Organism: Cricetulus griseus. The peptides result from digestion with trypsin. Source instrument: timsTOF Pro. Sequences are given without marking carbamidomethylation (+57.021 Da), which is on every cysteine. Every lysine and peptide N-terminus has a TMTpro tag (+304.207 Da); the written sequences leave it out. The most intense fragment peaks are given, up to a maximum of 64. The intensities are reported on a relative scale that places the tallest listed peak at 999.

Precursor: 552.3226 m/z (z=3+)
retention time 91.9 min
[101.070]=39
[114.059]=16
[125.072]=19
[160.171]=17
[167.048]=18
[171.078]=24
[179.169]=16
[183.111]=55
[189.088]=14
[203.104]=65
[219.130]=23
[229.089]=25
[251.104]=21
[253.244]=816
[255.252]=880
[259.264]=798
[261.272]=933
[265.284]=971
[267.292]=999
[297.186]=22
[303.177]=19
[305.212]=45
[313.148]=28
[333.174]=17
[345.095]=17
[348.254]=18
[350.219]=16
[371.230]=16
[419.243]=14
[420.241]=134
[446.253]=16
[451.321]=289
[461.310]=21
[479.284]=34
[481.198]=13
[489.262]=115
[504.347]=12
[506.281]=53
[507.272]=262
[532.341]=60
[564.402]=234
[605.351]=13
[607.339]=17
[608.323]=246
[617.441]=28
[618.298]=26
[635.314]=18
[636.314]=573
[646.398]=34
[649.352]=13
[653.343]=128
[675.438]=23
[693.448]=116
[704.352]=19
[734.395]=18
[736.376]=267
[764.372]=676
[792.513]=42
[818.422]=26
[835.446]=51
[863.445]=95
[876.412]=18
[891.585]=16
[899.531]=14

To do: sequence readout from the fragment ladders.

The uncharged mass of the precursor at m/z 552.3226 (3+) is 1653.946 Da.

y ions read from the C-terminal end; the starting point is water plus a proton (19.018):
y1 451.321: +432.303 = K(+304.21)
y2 564.402: +113.081 = L/I
y3 693.448: +129.046 = E
y4 792.513: +99.065 = V
y5 891.585: +99.072 = V
Remainder from the last y ion to MH+: 763.37 = a gap that this step does not resolve

Reading from the N-terminal end, the b series starts at a proton (1.007):
b1 420.241: +419.234 = D with the terminal +304.21
b2 507.272: +87.031 = S
b3 636.314: +129.042 = E
b4 764.372: +128.058 = Q
b5 863.445: +99.073 = V

The spectrum matches DSEQVVELK, whose calculated mass is 1653.943 Da. These steps cannot tell L from I.

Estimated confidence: 99%
Explained peaks: 101.070: Q immonium; 305.212: cleaved tag; 420.241: b1; 451.321: y1; 479.284: a2; 489.262: b2-H2O; 507.272: b2; 564.402: y2; 608.323: a3; 618.298: b3-H2O; 636.314: b3; 675.438: y3-H2O; 693.448: y3; 736.376: a4; 764.372: b4; 792.513: y4; 835.446: a5; 863.445: b5; 891.585: y5